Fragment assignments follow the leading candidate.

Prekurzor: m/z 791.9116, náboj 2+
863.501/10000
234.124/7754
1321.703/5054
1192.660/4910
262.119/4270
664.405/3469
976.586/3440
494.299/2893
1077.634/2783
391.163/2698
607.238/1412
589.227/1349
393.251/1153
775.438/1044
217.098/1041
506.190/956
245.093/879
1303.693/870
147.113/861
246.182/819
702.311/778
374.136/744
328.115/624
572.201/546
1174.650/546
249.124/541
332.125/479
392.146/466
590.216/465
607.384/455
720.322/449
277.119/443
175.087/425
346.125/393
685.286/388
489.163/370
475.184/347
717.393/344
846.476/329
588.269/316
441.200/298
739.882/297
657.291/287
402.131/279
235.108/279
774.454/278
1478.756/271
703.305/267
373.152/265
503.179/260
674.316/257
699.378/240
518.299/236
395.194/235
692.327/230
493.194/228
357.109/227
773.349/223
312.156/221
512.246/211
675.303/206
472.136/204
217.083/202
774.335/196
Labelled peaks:
y1	147.113
int DT	217.083
a2	234.124
b2-NH3	245.093
y2	246.182
int TF	249.124
b2	262.119
int FE	277.119
int EDT-H2O	328.115
int EDT	346.125
b3-H2O	373.152
b3-NH3	374.136
b3	391.163
int FED	392.146
y3	393.251
b4-NH3	489.163
int FEDT	493.194
y4	494.299
b4	506.190
b5-H2O	589.227
b5-NH3	590.216
b5	607.238
y5	607.384
y6	664.405
a6	692.327
b6-H2O	702.311
b6	720.322
b7-H2O	773.349
b7-NH3	774.335
y7-H2O	774.454
y7-NH3	775.438
y8-NH3	846.476
y8	863.501
y9	976.586
y10	1077.634
y11-H2O	1174.650
y11	1192.660
y12-H2O	1303.693
y12	1321.703
Possible sequences:
#1 NFEDTIAQGITFVK 0.99
Chemical formula: C72H111N17O23
Calculated monoisotopic mass: 1581.8039 Da
Precursor error: +3.0 ppm

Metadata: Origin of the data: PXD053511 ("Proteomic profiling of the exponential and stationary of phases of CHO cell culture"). Origin (species): Cricetulus griseus. A non-antibody-producing CHO-K1GS cell line was grown in shake flasks to compare the proteome of exponential and stationary growth phases. Cells were harvested at 96 h (exponential, n = 4 flasks) and at 168 h (stationary, n = 4 flasks) after seeding. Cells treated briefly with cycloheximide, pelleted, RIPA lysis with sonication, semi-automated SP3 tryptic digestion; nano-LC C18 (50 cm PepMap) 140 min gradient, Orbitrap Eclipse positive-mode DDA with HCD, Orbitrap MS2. The sample: strain: CHO-K1GS (non-antibody producing); material: cell pellet; medium: CD FortiCHO with 4 mM L-glutamine; treatment: cycloheximide before harvest; dose: 100 µg/ml for 5 min; time: 96 h (exponential phase). Protein digestion was performed with trypsin. Fragmentation was carried out by HCD, with Orbitrap Eclipse as the instrument.